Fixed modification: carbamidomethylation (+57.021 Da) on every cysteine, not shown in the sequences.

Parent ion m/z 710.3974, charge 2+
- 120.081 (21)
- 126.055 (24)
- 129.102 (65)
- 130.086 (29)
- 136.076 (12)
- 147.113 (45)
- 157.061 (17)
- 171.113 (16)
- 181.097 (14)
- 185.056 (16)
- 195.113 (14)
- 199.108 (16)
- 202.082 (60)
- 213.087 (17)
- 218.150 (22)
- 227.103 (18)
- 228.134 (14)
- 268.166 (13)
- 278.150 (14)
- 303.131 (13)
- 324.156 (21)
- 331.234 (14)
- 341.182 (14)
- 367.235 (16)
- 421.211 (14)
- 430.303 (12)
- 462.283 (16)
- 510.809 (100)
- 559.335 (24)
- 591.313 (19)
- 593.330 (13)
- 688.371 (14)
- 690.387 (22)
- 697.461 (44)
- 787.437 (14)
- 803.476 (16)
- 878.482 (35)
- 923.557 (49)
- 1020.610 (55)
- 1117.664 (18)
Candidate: SNTPPPEPAVVLAK
Est. probability: 0.99
Runners-up: nothing close
Mods: none; Precursor error: +2.3 ppm; Protein: Lipoprotein, putative (TDE_1246, Q73NA9); Residues: 163-176; Organism: Treponema denticola; Order not shown by the fragments: S1-N2, P6-E7, P8-V10
Explained peaks:
- y1+ +K, 147.113
- y2+ +A, 218.150
- y3+ +L, 331.234
- y4+ +V, 430.303
- y7+ +PAV, 697.461
- y9+ +PE, 923.557
- y9++, 462.283
- y10+ +P, 1020.610
- y10++, 510.809
- y11+ +P, 1117.664
- y11++, 559.335
- b2+ +SN, 202.082
- b3+ +T, 303.131
- y1-H2O+, 129.102
- y1-NH3+, 130.086
- b2-NH3+, 185.056
- internal AV, 171.113
- internal TP-H2O, 181.097
- internal PP, 195.113
- internal TP, 199.108
- internal PE, 227.103
- internal PAV, 268.166
- internal PPE, 324.156
- internal PAVV, 367.235
- internal PPPE, 421.211
- internal PPEPAV, 591.313
- internal PEPAVV, 593.330

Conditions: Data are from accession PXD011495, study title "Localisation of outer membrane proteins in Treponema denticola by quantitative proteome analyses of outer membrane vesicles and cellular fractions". organism=Treponema denticola ATCC 35405. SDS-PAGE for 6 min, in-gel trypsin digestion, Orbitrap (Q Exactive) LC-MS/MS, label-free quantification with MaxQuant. Sample conditions: strain: ATCC 35405. Cleavage enzyme: trypsin. Acquired on Q Exactive with HCD.